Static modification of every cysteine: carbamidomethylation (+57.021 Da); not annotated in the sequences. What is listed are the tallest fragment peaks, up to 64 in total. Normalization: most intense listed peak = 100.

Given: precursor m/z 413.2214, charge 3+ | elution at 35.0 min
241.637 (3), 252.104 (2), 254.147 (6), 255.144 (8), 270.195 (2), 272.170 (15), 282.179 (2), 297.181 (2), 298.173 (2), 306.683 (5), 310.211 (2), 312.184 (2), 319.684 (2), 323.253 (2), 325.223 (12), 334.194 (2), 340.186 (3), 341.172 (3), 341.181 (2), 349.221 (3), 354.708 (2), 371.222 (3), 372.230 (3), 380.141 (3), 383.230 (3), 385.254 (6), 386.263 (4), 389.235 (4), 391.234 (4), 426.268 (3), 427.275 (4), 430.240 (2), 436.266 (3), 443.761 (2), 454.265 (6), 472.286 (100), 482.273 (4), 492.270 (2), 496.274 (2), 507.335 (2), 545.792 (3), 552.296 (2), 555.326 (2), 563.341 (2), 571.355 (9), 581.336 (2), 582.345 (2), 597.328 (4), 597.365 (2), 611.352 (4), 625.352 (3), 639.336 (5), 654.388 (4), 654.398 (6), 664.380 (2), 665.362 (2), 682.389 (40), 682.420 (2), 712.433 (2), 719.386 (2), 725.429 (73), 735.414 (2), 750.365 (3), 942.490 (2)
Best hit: MKPIESYEIK (high, 90%)
Modifications: none; Theoretical neutral mass: 1236.6424 Da; Error: -0.0 ppm; Share of listed intensity explained: 4%; Residues whose order the peaks leave open: M1-E5, E8-K10
Peak identities: [(371.222, "y3-18"), (389.235, "y3"), (552.296, "y4"), (639.336, "y5"), (750.365, "y6-18")]

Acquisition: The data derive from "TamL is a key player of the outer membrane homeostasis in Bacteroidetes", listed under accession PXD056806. Source organism: Flavobacterium johnsoniae. Recorded for this sample: medium: CYE medium. Digestion protease: trypsin. The instrument was timsTOF Pro.